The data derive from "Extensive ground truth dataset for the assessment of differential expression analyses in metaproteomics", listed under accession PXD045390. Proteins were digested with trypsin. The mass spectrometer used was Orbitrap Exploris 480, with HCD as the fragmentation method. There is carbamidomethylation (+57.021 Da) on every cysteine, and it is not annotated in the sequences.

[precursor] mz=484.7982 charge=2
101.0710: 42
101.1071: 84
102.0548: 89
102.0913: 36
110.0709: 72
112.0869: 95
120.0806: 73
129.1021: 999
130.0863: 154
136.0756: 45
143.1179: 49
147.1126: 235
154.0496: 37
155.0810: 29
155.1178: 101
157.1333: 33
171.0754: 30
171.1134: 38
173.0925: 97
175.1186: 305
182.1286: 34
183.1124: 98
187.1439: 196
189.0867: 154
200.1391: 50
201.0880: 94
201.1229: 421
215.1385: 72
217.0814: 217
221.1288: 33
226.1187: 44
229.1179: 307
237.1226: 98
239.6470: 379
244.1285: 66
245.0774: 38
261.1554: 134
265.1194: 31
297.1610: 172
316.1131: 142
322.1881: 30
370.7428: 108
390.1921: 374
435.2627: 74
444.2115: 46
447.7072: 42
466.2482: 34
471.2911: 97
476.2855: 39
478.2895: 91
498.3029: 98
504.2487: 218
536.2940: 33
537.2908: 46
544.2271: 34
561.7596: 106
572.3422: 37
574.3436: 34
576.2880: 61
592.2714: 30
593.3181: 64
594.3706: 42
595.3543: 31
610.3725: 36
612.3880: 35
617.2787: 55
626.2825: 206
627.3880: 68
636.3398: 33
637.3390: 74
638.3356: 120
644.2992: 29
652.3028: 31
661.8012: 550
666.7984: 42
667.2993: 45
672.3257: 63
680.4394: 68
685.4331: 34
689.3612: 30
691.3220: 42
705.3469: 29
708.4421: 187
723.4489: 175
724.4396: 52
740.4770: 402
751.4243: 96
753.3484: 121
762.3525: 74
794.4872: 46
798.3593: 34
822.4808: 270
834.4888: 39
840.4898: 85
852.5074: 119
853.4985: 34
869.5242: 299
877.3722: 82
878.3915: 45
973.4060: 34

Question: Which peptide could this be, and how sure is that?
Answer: VELRPLNK 98%

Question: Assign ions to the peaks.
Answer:
101.1071 → immonium K
102.0548 → immonium E
112.0869 → immonium R-NH3
129.1021 → y1-H2O
130.0863 → y1-NH3
147.1126 → y1
201.1229 → a2
229.1179 → b2
244.1285 → y2-NH3
261.1554 → y2
370.7428 → y6++
435.2627 → y7++
471.2911 → y4
476.2855 → precursor-NH3++
498.3029 → b4
595.3543 → b5
610.3725 → y5-NH3
627.3880 → y5
680.4394 → a6
708.4421 → b6
723.4489 → y6-NH3
740.4770 → y6
794.4872 → a7
822.4808 → b7
869.5242 → y7
Probably mixed in: KAEDLDADDFRR (3+), giving y1 175.1186, b2 200.1391, b4 444.2115, y3 478.2895, y4 593.3181, b9 973.4060